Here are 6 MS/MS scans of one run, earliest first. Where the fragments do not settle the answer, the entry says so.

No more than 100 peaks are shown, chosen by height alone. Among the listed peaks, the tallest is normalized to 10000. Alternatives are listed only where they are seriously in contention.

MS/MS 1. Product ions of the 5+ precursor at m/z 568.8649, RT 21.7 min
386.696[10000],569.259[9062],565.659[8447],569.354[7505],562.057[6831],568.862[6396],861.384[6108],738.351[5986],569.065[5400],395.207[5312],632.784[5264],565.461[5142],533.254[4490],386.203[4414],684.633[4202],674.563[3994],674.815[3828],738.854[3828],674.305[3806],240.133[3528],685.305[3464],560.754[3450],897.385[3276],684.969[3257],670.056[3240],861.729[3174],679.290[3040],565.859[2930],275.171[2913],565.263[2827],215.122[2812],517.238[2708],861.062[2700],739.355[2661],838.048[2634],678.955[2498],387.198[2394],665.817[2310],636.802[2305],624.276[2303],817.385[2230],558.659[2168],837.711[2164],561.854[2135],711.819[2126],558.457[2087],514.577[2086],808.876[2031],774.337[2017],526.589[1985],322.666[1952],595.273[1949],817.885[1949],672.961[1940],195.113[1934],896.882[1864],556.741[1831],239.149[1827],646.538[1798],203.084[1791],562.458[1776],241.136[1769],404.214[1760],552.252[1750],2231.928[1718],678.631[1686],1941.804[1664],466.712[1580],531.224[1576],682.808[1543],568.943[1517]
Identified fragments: nothing assigned
Hits: no confident match

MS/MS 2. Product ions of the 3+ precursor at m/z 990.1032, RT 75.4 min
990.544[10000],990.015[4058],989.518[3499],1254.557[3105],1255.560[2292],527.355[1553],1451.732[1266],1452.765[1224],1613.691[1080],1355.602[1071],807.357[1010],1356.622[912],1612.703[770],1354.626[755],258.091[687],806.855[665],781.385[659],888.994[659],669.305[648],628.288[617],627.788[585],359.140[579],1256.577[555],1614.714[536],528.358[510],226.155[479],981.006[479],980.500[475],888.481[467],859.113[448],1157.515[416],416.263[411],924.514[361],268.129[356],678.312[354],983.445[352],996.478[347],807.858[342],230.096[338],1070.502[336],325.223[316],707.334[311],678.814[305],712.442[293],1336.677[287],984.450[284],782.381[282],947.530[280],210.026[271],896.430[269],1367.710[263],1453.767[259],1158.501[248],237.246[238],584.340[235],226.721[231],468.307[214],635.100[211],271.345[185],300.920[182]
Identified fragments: nothing assigned
Hits: not identified

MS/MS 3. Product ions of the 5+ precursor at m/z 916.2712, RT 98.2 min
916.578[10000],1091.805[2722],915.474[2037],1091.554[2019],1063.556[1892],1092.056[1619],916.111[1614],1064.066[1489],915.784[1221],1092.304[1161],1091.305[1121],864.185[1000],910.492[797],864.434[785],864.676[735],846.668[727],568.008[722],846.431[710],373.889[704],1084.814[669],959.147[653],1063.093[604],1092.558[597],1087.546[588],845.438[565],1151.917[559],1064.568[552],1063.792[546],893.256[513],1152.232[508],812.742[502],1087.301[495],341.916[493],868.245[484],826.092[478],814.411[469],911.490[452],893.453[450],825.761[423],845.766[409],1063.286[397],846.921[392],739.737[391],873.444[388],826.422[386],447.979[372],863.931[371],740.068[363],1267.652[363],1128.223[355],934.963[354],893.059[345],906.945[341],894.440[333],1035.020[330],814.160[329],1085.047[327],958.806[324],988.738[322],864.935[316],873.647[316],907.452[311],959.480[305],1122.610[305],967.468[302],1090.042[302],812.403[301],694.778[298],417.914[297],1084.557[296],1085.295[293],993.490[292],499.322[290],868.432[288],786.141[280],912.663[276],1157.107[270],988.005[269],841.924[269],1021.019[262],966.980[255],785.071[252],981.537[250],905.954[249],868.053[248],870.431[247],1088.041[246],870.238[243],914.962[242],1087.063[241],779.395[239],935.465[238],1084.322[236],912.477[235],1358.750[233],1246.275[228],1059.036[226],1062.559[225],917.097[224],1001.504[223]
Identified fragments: nothing assigned
Hits: no confident match

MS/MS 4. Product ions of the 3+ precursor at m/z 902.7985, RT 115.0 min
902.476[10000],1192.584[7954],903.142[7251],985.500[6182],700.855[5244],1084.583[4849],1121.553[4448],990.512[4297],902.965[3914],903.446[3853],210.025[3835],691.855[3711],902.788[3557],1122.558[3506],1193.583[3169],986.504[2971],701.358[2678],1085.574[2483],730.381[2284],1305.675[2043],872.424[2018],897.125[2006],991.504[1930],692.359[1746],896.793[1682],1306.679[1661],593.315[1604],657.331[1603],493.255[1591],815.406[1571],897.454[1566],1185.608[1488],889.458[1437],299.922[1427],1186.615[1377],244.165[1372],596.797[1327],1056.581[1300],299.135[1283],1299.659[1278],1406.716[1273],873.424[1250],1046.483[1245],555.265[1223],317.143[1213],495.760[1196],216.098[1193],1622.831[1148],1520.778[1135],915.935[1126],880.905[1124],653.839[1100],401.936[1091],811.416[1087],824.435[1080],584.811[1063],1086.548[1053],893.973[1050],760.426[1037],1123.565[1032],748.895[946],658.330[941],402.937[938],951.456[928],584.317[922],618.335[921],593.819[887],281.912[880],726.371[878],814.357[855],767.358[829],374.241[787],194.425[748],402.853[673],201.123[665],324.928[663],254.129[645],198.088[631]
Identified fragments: nothing assigned
Hits: no reliable match

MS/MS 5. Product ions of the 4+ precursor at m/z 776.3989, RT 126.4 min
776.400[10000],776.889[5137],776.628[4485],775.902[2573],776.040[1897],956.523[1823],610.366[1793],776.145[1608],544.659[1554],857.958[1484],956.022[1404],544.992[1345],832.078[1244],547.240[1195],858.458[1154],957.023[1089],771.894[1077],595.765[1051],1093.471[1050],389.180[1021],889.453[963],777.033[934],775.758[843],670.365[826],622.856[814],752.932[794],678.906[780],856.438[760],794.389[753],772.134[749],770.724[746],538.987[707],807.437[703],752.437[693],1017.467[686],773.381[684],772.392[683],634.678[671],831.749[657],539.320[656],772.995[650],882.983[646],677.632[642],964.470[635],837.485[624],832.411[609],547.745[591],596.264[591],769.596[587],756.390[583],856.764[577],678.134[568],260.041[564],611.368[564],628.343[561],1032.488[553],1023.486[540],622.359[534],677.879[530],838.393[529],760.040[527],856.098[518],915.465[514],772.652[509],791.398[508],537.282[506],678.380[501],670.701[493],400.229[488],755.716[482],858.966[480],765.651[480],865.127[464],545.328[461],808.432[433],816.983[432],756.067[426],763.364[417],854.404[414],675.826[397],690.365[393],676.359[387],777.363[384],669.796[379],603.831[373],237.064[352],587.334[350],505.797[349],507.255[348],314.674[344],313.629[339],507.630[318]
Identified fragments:
y5 610.366
b22^3+ isotope 832.078
precursor-H2O^4+ 771.894
y22^3+ isotope 856.438
precursor-NH3^4+ 772.134
y16^3+ 634.678
b22^3+ 831.749
y15^2+ 882.983
y7 837.485
b22^3+ 2nd isotope 832.411
y5 isotope 611.368
b8 838.393
y22^3+ 856.098
b5 537.282
y3 400.229
y19^3+ 755.716
y11^2+ 690.365
b12^2+ 669.796
Hits:
* GKDHVVSDFSEHGSLKYLHENLPIPQR (90%)
Mods: none
Residues whose order the peaks leave open: G1-V5, V6-D8, F9-E11, G13-K16, Y17-E20, N21-L22, P23-I24, P25-R27

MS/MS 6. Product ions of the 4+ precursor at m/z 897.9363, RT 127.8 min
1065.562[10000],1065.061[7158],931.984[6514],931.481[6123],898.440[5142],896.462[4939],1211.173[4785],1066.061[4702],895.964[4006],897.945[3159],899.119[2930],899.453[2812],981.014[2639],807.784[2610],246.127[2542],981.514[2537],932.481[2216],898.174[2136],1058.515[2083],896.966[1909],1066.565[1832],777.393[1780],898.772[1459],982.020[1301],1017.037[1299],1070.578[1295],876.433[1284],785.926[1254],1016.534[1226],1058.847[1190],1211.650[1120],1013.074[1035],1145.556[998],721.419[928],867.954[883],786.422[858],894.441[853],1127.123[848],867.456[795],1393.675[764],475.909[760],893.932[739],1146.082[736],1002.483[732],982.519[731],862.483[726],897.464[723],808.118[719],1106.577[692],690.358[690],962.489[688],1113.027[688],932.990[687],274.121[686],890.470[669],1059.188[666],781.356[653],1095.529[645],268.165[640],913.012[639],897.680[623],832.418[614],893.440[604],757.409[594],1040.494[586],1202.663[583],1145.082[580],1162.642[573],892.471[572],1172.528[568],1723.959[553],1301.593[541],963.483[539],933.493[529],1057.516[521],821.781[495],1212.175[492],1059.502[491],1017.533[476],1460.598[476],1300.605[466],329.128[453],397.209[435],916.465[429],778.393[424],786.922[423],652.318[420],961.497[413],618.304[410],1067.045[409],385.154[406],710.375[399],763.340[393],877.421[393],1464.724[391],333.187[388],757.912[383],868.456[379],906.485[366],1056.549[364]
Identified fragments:
y19^2+ isotope 1065.562
y19^2+ 1065.061
y16^2+ isotope 931.984
y16^2+ 931.481
y15^2+ isotope 896.462
y19^2+ 2nd isotope 1066.061
y15^2+ 895.964
y17^2+ 981.014
int(IC(cam)-CO) 246.127
y17^2+ isotope 981.514
y16^2+ 2nd isotope 932.481
y15^2+ 2nd isotope 896.966
y19^2+ 3rd isotope 1066.565
y17^2+ 2nd isotope 982.020
y18^2+ isotope 1017.037
b7-H2O 876.433
y13^2+ 785.926
y18^2+ 1016.534
y5 721.419
y14^2+ isotope 867.954
y13^2+ isotope 786.422
y14^2+ 867.456
y17^2+ 3rd isotope 982.519
y15^2+ 3rd isotope 897.464
y16^2+ 3rd isotope 932.990
int(IC(cam)) 274.121
b6 781.356
int(PAV) 268.165
precursor-H2O^4+ 893.440
y12^2+ 757.409
y20^2+ 1145.082
b9 1172.528
b8 1057.516
y18^2+ 2nd isotope 1017.533
b10 1300.605
int(C(cam)PA) 329.128
int(GPIE) 397.209
y7-NH3 916.465
y13^2+ 2nd isotope 786.922
b3-H2O 385.154
y19^3+ 710.375
b6-H2O 763.340
b7-NH3 877.421
y12^2+ isotope 757.912
y14^2+ 2nd isotope 868.456
Hits:
* EIC(cam)SKYIYDQC(cam)PAVAGYGPIEQLPDYNRIR (99%)
Mods: carbamidomethylation on C3 and carbamidomethylation on C11
Residues whose order the peaks leave open: E1-Y6, I7-Y8, P19-D25, Y26-R30

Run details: Species in the dataset: Homo sapiens and Mus musculus. The proteins underwent trypsin digestion. The mass spectrometer was Q Exactive.